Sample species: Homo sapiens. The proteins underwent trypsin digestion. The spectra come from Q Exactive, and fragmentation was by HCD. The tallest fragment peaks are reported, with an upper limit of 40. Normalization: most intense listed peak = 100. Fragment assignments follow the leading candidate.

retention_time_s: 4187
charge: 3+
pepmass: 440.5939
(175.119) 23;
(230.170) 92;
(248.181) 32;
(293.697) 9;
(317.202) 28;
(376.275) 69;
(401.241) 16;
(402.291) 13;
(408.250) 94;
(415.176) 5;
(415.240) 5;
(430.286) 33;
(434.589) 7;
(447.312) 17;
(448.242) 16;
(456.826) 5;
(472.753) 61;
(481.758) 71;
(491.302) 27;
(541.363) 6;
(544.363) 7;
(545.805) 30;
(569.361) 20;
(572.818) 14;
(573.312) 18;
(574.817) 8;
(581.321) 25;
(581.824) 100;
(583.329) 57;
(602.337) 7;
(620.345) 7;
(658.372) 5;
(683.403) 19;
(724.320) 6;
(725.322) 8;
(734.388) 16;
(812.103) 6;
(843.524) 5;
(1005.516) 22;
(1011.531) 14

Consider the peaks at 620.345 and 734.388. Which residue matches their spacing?
Here the gap is 114.043, a match for asparagine (N) with its residue mass of 114.043.

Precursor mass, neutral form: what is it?
Mass (neutral) 1318.760 Da, computed as (m/z − 1.00728) × 3.

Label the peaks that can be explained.
| m/z | ion |
|---|---|
| 376.275 | y1 |
| 491.302 | y2 |
| 620.345 | y3 |
| 734.388 | y4 |
| 317.202 | b1 |
| 430.286 | b2 |
| 293.697 | b3²⁺ |
| 415.240 | b5²⁺ |
| 472.753 | b6²⁺ |
| 602.337 | y3-H2O |
| 569.361 | b3-NH3 |
| 683.403 | b4-NH3 |
| 402.291 | a2 |
| 434.589 | p-H2O³⁺ |
| 230.170 | whole tag |

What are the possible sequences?
[TMT6plex]-SIRNEDK[TMT6plex], probability 95%

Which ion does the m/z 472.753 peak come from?
The ion at m/z 472.753 is b6²⁺, corresponding to the first 6 residues (SIRNED), charge 2+.